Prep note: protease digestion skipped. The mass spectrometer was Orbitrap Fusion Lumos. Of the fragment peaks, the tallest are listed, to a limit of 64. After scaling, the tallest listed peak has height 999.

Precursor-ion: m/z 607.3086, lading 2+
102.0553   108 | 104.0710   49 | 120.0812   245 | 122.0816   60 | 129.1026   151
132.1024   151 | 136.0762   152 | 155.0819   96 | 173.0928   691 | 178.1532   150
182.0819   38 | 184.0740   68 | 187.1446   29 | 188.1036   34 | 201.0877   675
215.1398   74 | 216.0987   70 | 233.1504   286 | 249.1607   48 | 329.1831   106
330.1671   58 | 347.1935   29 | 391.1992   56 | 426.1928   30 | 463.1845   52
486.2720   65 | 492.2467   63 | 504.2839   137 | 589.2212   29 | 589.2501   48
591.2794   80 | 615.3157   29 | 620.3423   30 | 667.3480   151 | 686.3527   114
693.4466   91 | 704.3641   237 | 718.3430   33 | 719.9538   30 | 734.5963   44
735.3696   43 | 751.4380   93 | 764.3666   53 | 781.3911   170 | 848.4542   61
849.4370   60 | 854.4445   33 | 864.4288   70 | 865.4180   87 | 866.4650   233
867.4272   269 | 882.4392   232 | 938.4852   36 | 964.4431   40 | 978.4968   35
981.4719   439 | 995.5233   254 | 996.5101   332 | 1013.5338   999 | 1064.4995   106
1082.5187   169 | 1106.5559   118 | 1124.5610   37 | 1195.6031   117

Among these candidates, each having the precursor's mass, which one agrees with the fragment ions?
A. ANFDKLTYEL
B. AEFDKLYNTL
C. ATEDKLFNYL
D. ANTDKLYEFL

B, that is, AEFDKLYNTL. The b and y ion matches total 2 for A, 13 for B, 3 for C and 2 for D.

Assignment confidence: 99%
Annotation: 132.1024 (y1) | 233.1504 (y2) | 347.1935 (y3) | 751.4380 (y6) | 866.4650 (y7) | 1013.5338 (y8) | 201.0877 (b2) | 463.1845 (b4) | 591.2794 (b5) | 704.3641 (b6) | 867.4272 (b7) | 981.4719 (b8) | 1082.5187 (b9) | 215.1398 (y2-H2O) | 329.1831 (y3-H2O) | 330.1671 (y3-NH3) | 492.2467 (y4-H2O) | 848.4542 (y7-H2O) | 849.4370 (y7-NH3) | 995.5233 (y8-H2O) | 996.5101 (y8-NH3) | 1124.5610 (y9-H2O) | 686.3527 (b6-H2O) | 964.4431 (b8-NH3) | 1064.4995 (b9-H2O) | 173.0928 (a2) | 188.1036 (internal NT-CO) | 216.0987 (internal NT) | 391.1992 (internal FDK) | 504.2839 (internal FDKL) | 102.0553 (immonium E) | 120.0812 (immonium F) | 136.0762 (immonium Y)